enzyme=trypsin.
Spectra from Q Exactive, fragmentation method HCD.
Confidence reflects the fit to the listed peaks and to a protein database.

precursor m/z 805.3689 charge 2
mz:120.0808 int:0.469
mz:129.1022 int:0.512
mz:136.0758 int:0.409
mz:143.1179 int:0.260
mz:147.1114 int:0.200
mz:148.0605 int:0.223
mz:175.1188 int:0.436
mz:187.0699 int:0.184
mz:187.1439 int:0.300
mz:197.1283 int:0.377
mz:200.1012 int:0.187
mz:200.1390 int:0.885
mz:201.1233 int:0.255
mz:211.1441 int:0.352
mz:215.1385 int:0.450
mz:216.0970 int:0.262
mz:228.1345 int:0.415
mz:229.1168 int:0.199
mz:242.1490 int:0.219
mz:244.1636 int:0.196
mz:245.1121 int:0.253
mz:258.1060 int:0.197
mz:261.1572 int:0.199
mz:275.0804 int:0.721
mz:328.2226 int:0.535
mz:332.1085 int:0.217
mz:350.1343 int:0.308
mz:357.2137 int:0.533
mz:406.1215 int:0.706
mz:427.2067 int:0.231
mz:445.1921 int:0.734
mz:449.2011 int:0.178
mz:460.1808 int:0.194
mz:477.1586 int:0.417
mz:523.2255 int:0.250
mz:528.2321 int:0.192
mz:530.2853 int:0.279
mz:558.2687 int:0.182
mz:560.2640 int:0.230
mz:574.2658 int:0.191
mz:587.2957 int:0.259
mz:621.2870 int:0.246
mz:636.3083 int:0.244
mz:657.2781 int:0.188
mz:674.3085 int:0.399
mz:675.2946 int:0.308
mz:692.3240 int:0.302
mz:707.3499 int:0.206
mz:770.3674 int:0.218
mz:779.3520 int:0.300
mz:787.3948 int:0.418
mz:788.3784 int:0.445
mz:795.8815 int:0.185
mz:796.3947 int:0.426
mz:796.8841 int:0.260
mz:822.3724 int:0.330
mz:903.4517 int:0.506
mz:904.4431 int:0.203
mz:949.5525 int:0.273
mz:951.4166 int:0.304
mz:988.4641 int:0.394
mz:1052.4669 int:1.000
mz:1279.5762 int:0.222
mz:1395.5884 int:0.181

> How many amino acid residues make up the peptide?
The peptide is 14 residues long.

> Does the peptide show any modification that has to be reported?
The answer is yes: oxidation on M13.

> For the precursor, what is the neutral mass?
The calculation (m/z − 1.00728) × 2 returns 1608.723 Da.

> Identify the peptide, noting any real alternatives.
LTDDITEDALNSM(ox)R
Est. probability: 0.99

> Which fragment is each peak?
y1 at 175.1188, y4 at 523.2255, y5 at 636.3083, y6 at 707.3499, y7 at 822.3724, y8 at 951.4166, y9 at 1052.4669, y12 at 1395.5884, b2 at 215.1385, b4 at 445.1921, b5 at 558.2687, b7 at 788.3784, y9-CH4SO at 988.4641, y10-H2O^2+ at 574.2658, b2-H2O at 197.1283, b7-H2O at 770.3674, a2 at 187.1439, int(TDD) at 332.1085

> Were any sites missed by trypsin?
Missed cleavages: none.

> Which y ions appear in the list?
y1, y4, y5, y6, y7, y8, y9 and y12.

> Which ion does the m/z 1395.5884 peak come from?
The peak at m/z 1395.5884 is y12: the last 12 residues (DDITEDALNSMR), charge 1+.

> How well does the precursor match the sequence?
Referenced to the computed m/z of 805.3723, the error is -4.3 ppm.